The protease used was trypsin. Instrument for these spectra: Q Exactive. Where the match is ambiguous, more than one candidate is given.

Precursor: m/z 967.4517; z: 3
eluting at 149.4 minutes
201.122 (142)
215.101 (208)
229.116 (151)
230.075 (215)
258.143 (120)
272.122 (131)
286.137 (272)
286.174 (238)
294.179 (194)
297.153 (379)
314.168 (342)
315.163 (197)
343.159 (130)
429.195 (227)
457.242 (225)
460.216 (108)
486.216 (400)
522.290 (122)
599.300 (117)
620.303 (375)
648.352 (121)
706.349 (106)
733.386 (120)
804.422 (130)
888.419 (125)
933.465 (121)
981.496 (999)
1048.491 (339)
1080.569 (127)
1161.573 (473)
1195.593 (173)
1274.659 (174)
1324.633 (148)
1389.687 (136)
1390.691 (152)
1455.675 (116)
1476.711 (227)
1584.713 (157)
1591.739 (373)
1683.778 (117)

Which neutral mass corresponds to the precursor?
It is 2899.333 Da, since (m/z − 1.00728) × 3 gives that value.

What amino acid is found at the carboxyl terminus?
K (lysine).

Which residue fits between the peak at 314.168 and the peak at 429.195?
Observed 115.027, residue mass 115.027, matched to aspartate (D).

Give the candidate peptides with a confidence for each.
(+42.01)-TAVDGLSDSTEVVEMEDVPSQFFVEK
Conf.: high

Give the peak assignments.
int LS (201.12) | b2 (215.10) | int EV (229.12) | y2-H2O (258.14) | int VDG (272.12) | int AVD (286.14) | a3 (286.17) | b3 (314.17) | int AVDG (343.16) | b4 (429.20) | int PSQF (460.22) | b5 (486.22) | y4 (522.29) | b6 (599.30) | int PSQFFV (706.35) | y8 (981.50) | y9 (1080.57) | y10 (1195.59) | y11 (1324.63) | y12 (1455.68) | y13 (1584.71) | y14 (1683.78)

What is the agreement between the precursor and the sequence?
m/z calculated: 967.4513. Resulting error: +0.4 ppm.

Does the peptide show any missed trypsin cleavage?
Count: 0.